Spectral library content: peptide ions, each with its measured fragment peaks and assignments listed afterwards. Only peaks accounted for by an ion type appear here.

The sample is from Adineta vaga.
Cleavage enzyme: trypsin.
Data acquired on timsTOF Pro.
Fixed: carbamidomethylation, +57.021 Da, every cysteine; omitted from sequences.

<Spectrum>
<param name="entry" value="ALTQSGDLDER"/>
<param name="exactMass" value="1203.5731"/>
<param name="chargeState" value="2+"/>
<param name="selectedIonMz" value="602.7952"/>
<MZ>304.163 344.150 396.223 419.188 501.270 501.728 502.226 532.277 593.788 647.295 704.319 773.343 774.328 791.351 901.398 902.384 919.414 1002.453 1003.427 1020.461</MZ>
<h>0.18 0.06 0.07 0.14 0.10 0.08 0.17 0.14 0.09 0.12 0.57 0.07 0.05 1.00 0.04 0.17 0.34 0.07 0.08 0.35</h>
<ion>"y2" "y6-NH3++" "b4-H2O" "y3" "b5" "y9-H2O++" "y9-NH3++" "y4" "precursor-H2O++" "y5" "y6" "y7-H2O" "y7-NH3" "y7" "y8-H2O" "y8-NH3" "y8" "y9-H2O" "y9-NH3" "y9"</ion>
</Spectrum>
Estimated confidence: 0.99

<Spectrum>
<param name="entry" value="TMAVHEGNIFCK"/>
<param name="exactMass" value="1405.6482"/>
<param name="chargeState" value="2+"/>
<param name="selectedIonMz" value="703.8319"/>
<MZ>205.099 304.132 307.144 308.170 403.203 454.213 477.233 502.740 540.263 552.270 587.787 669.298 698.330 726.323 738.356 840.360 867.403 953.452 1004.462 1100.506 1103.526</MZ>
<h>0.13 0.32 0.41 0.21 0.15 0.32 0.10 0.58 0.28 0.29 0.33 0.15 0.16 0.18 0.64 0.24 0.49 0.49 1.00 0.10 0.16</h>
<ion>"a2" "b3" "y2" "internal AVH" "b4" "y3" "b9++" "y8++" "b5" "y9++" "y10++" "b6" "a7" "b7" "y6" "b8" "y7" "b9" "y8" "b10" "y9"</ion>
</Spectrum>
Estimated confidence: 0.99